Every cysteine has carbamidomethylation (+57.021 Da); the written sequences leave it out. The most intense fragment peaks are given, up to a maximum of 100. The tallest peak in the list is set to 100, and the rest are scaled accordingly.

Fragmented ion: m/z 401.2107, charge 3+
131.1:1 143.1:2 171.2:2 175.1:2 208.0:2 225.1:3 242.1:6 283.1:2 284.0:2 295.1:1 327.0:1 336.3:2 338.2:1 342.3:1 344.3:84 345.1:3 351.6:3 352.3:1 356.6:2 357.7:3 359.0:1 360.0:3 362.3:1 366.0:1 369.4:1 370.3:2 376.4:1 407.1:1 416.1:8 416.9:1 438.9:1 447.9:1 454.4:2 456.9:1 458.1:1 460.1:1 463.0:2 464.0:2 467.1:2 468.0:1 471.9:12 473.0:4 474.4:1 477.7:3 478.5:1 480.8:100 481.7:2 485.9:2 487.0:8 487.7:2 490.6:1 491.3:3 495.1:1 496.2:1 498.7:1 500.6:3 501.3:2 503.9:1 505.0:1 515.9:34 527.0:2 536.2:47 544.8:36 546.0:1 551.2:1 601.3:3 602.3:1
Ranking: {"QLS[Formyl]EDGKQLR": "85%"}
Theoretical neutral mass: 1200.6099 Da
Precursor error: +0.3 ppm
Cleavages seen: 2 of 9
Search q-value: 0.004
Peaks accounted for: 416.1 -> y3, 480.8 -> y8^2, 242.1 -> b2, 471.9 -> y8-18^2, 225.1 -> b2-17, 416.9 -> y3 iso1

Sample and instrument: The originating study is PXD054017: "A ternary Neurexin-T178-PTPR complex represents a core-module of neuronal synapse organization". Organisms in this study: Mus musculus and Rattus norvegicus. Recorded for this sample: material: brain membrane fraction; treatment: affinity purification with anti-GBRG2; method: Orbitrap Elite, CID top10. The proteins had been digested by trypsin. Fragment masses are of low resolution, good to about 0.5 m/z.